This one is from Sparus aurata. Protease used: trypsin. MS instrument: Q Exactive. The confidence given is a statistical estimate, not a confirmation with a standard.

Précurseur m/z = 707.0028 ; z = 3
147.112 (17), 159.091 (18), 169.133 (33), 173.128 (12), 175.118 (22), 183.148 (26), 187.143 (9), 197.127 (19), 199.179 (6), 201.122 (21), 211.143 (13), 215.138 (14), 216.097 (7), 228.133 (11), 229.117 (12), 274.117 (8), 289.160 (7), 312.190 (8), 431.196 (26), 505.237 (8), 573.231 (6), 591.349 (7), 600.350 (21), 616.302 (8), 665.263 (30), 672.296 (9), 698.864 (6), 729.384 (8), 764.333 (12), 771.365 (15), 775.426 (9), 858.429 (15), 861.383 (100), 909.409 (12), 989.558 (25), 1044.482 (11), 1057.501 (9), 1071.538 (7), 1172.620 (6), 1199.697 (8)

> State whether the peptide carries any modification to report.
The answer is yes: carbamidomethylation on C16.

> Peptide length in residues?
20 residues.

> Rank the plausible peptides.
1. MGPTGEVVFGSPVPVC[Carbamidomethyl]SENR | high

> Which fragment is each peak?
internal-PV-CO = 169.133, y1 = 175.118, internal-PV = 197.127, internal-EV-CO = 201.122, internal-EV = 229.117, y2 = 289.160, y7²⁺ = 431.196, y4 = 505.237, b6 = 573.231, y5 = 665.263, b7 = 672.296, y6 = 764.333, b8 = 771.365, y7 = 861.383, b11-H2O = 1044.482, y9 = 1057.501

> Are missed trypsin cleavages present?
Missed sites: 0.

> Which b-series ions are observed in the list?
b6, b7 and b8.

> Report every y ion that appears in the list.
y1, y2, y4, y5, y6, y7 and y9.